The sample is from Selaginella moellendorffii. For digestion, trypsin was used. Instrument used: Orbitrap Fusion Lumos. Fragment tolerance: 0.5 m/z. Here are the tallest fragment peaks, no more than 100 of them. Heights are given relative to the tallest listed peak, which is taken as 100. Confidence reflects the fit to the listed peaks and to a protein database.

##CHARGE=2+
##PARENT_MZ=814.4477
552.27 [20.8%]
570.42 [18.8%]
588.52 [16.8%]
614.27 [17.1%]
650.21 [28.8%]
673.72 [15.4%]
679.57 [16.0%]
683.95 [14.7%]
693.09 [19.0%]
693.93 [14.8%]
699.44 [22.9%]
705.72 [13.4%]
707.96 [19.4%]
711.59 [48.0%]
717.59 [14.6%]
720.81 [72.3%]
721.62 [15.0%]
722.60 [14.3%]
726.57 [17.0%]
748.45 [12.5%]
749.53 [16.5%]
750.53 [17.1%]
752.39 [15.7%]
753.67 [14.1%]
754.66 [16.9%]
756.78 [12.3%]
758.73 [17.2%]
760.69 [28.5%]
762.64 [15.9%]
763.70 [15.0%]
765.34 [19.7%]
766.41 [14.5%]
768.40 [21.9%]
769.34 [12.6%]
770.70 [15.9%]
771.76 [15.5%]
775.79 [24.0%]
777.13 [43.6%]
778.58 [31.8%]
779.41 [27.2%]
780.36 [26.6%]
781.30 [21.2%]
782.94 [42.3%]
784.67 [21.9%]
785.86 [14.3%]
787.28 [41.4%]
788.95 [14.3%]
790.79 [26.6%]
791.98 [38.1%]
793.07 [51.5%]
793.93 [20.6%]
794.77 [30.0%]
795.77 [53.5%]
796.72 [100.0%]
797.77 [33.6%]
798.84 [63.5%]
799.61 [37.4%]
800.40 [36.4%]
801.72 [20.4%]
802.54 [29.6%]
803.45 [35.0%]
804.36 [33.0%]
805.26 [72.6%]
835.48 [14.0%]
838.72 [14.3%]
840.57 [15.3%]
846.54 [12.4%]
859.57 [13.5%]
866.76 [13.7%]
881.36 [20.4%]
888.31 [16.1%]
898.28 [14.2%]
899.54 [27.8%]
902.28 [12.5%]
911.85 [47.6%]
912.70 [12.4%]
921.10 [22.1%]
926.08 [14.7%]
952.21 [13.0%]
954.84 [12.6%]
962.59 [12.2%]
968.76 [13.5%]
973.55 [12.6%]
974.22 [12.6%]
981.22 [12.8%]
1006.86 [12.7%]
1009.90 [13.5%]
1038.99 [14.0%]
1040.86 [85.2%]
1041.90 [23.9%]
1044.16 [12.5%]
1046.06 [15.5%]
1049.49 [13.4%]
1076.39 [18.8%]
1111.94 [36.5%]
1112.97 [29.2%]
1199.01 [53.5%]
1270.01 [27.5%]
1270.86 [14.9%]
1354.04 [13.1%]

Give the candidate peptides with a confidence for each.
1) EAGTASAEVTPIIIAGK, almost certain, 98%

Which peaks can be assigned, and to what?
* 570.42 = b7-H2O
* 588.52 = b7
* 699.44 = b8-H2O
* 711.59 = y7
* 717.59 = b8
* 899.54 = b10-H2O
* 911.85 = y9
* 912.70 = y9 iso1
* 1040.86 = y10
* 1041.90 = y10 iso1
* 1111.94 = y11
* 1112.97 = y11 iso1
* 1199.01 = y12
* 1270.01 = y13
* 1270.86 = y13 iso1
* 1354.04 = b14

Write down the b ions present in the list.
b7, b8 and b14.